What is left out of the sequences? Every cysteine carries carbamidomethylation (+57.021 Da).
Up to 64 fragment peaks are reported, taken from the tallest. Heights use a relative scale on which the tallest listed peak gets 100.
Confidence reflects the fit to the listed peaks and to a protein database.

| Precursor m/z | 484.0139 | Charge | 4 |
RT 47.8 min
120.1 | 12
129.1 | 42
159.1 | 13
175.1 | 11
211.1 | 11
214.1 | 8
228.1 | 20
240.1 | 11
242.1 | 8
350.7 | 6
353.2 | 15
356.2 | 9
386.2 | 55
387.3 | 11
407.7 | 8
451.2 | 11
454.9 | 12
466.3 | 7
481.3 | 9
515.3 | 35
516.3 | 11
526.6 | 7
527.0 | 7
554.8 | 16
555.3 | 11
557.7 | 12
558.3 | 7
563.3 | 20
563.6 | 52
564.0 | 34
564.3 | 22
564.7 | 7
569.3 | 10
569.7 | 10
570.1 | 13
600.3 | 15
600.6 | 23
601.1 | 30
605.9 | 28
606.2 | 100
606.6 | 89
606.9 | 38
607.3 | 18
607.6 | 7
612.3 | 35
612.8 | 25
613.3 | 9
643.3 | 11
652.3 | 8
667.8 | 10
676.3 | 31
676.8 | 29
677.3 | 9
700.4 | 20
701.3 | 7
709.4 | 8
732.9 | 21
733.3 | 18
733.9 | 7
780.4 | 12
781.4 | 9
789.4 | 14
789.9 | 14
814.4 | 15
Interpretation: VQQLIKDFFNGKEPNR (99%)
Mods: none | Molecular formula: C87H137N25O25 | Monoisotopic mass: 1932.0217 Da | Intensity explained: 33% | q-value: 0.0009 | Precursor neutral mass: 1932.026 Da | Stretches of unproven order: V1-Q2, K6-D7, P14-N15
Fragment annotation:
* 120.1 = immonium F
* 175.1 = y1
* 211.1 = b2-NH3
* 228.1 = b2
* 350.7 = y6 2+
* 356.2 = b3
* 386.2 = y3
* 387.3 = y3 13C
* 407.7 = y7 2+
* 481.3 = y8 2+
* 515.3 = y4
* 516.3 = y4 13C
* 527.0 = y13 3+
* 554.8 = y9 2+
* 564.3 = b5-H2O
* 612.3 = y10 2+ or y15 3+
* 643.3 = y5
* 676.3 = y11 2+
* 700.4 = y6
* 701.3 = y6 13C
* 732.9 = y12 2+
* 789.4 = y13 2+
* 814.4 = y7

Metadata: Protease for the digest: trypsin. Fragment spectra were generated by HCD and measured on Orbitrap Fusion. Fragment tolerance: 0.5 m/z.